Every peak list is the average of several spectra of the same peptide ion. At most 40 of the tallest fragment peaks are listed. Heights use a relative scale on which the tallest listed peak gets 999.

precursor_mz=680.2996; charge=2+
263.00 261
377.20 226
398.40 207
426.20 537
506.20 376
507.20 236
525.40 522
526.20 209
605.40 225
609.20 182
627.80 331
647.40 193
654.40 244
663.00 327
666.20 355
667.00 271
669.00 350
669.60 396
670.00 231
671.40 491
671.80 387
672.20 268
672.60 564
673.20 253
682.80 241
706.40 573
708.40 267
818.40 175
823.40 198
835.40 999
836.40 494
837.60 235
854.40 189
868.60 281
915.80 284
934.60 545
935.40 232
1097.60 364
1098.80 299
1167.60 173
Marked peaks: y3 +AMR at 377.20 | y4 +E at 506.20 | y5 +V at 605.40 | y6 +T at 706.40 | y7 +E at 835.40 | y8 +V at 934.60 | y9 +Y at 1097.60 | b2 +DM[Oxidation] at 263.00 | b3 +Y at 426.20 | b4 +V at 525.40 | b5 +E at 654.40 | b7 +TV at 854.40 | y7-NH3 at 818.40 | b10-H2O at 1167.60 | prec-H2O++ at 671.40 | y7 M+1 at 836.40 | y8 M+1 at 935.40
Sequence: DM[Oxidation]YVETVEAMR
Confidence: 99%
Elemental formula: C56H90N14O21S2; Bond coverage: 7 of 10; Residues whose order the peaks leave open: D1-M2, A9-R11

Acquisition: Sample from Danio rerio. The peptide ions were fragmented by CID. The fragment scans are low resolution (about ±0.5 m/z).